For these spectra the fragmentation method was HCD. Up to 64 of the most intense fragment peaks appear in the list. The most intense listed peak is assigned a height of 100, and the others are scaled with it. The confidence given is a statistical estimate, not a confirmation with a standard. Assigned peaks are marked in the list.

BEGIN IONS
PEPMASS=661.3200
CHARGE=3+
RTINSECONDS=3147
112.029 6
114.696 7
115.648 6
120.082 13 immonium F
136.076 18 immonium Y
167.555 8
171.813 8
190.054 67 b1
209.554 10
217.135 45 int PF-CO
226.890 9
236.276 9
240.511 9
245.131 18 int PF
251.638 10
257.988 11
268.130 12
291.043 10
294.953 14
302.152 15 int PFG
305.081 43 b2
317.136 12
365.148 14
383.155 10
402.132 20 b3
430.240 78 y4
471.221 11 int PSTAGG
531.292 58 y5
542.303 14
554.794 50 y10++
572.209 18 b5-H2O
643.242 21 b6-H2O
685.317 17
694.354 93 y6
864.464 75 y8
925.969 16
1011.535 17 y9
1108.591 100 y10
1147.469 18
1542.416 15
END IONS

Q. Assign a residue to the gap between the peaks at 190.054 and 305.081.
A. The distance between the peaks is 115.027, which fits the residue mass of aspartate (D), 115.027.

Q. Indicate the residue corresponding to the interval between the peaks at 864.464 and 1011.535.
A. The residue mass of phenylalanine (F) is 147.068, which matches the gap of 147.071.

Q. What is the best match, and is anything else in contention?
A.
1. [Acetyl]-M[Oxidation]DPSTAGGVPFGLYTPASR [0.99]